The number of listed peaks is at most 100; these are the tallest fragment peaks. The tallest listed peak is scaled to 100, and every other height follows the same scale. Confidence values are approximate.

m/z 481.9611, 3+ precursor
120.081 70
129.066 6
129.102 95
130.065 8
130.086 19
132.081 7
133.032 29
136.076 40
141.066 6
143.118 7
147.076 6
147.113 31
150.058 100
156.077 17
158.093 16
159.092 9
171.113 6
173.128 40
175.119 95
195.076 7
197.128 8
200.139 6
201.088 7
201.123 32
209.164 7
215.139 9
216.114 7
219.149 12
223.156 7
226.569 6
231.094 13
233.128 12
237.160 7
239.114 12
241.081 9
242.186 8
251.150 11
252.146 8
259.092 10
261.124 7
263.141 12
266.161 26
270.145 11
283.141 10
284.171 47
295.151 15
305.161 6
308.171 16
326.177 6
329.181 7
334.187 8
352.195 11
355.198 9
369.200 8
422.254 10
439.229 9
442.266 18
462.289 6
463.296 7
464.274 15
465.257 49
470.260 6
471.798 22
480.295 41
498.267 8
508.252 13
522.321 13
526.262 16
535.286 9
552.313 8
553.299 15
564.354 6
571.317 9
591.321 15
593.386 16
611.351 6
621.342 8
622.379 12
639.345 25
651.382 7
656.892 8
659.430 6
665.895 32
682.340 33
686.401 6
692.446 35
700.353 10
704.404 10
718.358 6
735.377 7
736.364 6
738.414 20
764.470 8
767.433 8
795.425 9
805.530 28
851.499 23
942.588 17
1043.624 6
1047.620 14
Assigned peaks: {"147.113": "y1 +K", "284.171": "y2 +H", "480.295": "y4 +PV", "692.446": "y6 +VL", "805.530": "y7 +I", "942.588": "y8 +H", "471.798": "y8(2+)", "522.321": "y9(2+) +T", "622.379": "y11(2+) +SL", "665.895": "y12(2+) +S", "201.123": "b2 +IS", "639.345": "b6", "851.499": "b8 +IV", "129.102": "y1-18", "130.086": "y1-17", "266.161": "y2-18", "656.892": "y12-18(2+)", "270.145": "b3-18", "173.128": "a2", "611.351": "a6", "334.187": "int PVH", "352.195": "int LTH", "439.229": "int SLTH"}
Interpretation: ISSLTHIVLPVHK 99%
PTMs: none
Elemental formula: C67H114N18O17
Calculated monoisotopic mass: 1442.8609 Da
Mass error: +0.4 ppm
Cleavages seen: 10 of 12
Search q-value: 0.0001
From protein: Adenylosuccinate synthetase (purA, H9UDX1)
Position in protein: 98-110
Species: Fervidobacterium pennivorans
Neutral mass: 1442.861 Da

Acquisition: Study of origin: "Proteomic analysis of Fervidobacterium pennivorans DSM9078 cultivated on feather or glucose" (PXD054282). The sample comes from Fervidobacterium pennivorans DSM 9078. Experimental condition: strain: DSM 9078; genome: CP003260. Enzyme used for proteolysis: trypsin. Analysis was carried out on Orbitrap Exploris 480.